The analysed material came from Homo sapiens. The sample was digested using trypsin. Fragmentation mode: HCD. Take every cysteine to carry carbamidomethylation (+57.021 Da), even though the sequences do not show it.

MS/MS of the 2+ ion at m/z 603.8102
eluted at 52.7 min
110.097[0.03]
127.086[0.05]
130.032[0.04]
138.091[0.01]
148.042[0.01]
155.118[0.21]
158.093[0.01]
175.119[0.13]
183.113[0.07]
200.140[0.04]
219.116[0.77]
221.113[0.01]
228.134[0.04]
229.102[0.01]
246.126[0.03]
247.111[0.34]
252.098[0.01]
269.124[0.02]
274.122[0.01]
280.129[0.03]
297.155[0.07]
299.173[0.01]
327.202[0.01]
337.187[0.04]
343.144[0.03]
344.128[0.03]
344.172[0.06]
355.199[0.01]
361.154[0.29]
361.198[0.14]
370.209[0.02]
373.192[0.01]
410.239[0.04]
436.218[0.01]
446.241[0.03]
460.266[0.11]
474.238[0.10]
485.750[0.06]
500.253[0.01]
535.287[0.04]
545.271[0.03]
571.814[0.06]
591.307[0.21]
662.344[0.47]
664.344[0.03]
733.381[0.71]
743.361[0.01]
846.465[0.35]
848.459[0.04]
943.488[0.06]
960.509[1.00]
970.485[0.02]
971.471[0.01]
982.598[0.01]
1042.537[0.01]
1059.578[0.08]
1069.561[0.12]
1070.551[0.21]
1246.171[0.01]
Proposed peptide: M(ox)VNLAAMVWR, 99%
Modified residues: oxidation on M1
Theoretical neutral mass: 1205.6049 Da
Share of listed intensity explained: 83%
Bond coverage: 9 of 9
Protein: SREBP regulating gene protein (SPRING1, Q9H741)
Protein positions: 1-10
Protein's organism: Homo sapiens
Precursor neutral mass: 1205.606 Da
Assigned peaks: 158.09 -> y1-NH3, 175.12 -> y1, 183.11 -> b2-CH4SO, 200.14 -> internal-NL-CO, 219.12 -> a2, 228.13 -> internal-NL, 229.10 -> b2-H2O, 247.11 -> b2, 274.12 -> internal-AAM, 297.16 -> b3-CH4SO, 299.17 -> internal-NLA, 327.20 -> internal-VNL, 343.14 -> b3-H2O, 344.13 -> b3-NH3, 344.17 -> y2-NH3, 361.15 -> b3, 361.20 -> y2, 370.21 -> internal-NLAA, 373.19 -> internal-AAMV, 410.24 -> b4-CH4SO, 446.24 -> a4, 460.27 -> y3, 474.24 -> b4, 545.27 -> b5, 571.81 -> p-CH4SO^2, 591.31 -> y4, 662.34 -> y5, 733.38 -> y6, 846.47 -> y7, 943.49 -> y8-NH3, 960.51 -> y8, 1059.58 -> y9